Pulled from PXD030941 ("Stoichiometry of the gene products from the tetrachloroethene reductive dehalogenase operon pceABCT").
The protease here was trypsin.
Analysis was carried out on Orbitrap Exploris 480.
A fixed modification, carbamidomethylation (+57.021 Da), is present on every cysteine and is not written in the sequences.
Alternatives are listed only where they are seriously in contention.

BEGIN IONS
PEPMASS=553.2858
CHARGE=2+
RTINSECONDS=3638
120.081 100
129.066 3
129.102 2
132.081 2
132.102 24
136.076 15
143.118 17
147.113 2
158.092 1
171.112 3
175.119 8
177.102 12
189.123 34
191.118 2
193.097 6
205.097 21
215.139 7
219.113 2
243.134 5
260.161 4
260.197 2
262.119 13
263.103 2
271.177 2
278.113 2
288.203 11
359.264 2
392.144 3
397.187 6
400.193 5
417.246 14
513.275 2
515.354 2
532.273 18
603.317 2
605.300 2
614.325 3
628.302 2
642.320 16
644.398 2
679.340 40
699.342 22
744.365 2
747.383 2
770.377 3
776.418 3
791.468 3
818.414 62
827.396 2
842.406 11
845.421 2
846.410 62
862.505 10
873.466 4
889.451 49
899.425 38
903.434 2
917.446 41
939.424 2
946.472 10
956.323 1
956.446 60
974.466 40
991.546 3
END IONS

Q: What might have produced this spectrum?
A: AGDRIEGFAGL
Probability correct: 0.99

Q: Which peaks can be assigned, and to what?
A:
y1	132.10
y2	189.12
y3	260.16
b2	129.07
b4	400.19
b5	513.28
b6	642.32
b7	699.34
b8	846.41
b9	917.45
b10	974.47
y2-H2O	171.11
a6	614.33
a8	818.41
a9	889.45
a10	946.47
int. FA-CO	191.12
int. IE-CO	215.14
int. FA	219.11
int. IE	243.13
F immonium	120.08
Probably co-isolated: FGGYFDELR, charge 2, m/z 552.26; its peaks: y1 175.12, b2 205.10, b3 262.12, y2 288.20, y3 417.25, y4 532.27, y5 679.34, y6 842.41, y7 899.43, y8 956.45